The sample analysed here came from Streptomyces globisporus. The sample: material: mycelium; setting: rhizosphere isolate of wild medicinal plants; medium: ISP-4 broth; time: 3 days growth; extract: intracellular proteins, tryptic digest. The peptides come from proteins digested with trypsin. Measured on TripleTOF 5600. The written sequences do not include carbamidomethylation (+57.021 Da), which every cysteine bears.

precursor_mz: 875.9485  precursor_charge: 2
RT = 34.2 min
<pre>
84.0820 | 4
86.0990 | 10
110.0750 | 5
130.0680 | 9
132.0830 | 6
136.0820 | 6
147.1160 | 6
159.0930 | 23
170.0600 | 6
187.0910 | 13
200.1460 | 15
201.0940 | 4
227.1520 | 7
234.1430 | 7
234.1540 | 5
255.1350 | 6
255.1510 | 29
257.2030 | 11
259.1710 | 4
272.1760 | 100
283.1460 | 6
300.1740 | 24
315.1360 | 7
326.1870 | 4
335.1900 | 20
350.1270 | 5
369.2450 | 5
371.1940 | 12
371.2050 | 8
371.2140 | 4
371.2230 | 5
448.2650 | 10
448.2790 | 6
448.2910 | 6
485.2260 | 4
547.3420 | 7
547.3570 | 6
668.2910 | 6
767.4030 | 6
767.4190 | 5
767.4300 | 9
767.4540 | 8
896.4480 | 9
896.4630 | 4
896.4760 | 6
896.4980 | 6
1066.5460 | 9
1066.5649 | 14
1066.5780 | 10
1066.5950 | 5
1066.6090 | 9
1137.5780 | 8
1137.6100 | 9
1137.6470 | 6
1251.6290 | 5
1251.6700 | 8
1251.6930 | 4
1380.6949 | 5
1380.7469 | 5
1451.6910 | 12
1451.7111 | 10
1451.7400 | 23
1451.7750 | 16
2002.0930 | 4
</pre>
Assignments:
234.1430: y2
335.1900: y3
448.2790: y4
547.3420: y5
767.4300: y7
896.4760: y8
1066.5780: y10
1137.6100: y11
1251.6700: y12
1380.6949: y13
1451.7400: y14
300.1740: b2
371.2050: b3
668.2910: b6-NH3
272.1760: a2
371.1940: int(AGLE)
84.0820: K-NH3 immonium
86.0990: L/I immonium
159.0930: W immonium
What it could be:
  WIAENAGLEGYVITSK | confident
Error: -6.5 ppm; Explained intensity: 46%; Order not fixed by the main ion series: W1-I2, G7-L8, G10-Y11, S15-K16